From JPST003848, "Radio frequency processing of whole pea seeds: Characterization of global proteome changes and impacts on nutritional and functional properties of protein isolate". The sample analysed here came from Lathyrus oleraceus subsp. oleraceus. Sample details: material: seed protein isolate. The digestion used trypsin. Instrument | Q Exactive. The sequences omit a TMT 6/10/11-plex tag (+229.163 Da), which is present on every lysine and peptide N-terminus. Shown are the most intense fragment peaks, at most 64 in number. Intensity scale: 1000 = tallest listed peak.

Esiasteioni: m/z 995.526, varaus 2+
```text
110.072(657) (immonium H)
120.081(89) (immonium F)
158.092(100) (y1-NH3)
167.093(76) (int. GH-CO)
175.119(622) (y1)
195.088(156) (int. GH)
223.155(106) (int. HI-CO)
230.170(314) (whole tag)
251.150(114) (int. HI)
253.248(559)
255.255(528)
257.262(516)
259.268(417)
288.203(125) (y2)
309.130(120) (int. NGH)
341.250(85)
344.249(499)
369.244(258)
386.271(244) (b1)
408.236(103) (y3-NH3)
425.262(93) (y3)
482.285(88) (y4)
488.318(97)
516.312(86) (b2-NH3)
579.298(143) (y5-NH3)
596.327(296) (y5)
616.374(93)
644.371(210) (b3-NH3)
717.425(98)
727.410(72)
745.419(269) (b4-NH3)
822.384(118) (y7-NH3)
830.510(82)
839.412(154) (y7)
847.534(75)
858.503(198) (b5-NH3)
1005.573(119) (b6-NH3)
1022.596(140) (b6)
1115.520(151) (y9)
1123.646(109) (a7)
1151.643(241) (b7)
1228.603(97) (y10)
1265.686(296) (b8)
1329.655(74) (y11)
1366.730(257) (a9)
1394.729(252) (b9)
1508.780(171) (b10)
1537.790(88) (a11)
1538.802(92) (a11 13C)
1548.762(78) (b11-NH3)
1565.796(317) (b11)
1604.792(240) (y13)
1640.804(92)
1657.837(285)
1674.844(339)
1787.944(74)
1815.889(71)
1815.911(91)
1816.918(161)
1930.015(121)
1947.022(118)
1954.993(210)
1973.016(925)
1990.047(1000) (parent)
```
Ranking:
1. RFQTLFENENGHIR, 0.99
Chemical formula: C85[13C]4H137N26[15N]O25 | Calculated mass: 1989.0383 Da | Explained intensity: 58% | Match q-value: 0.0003 | Observed mass: 1989.037 Da | Residues whose order the peaks leave open: F2-Q3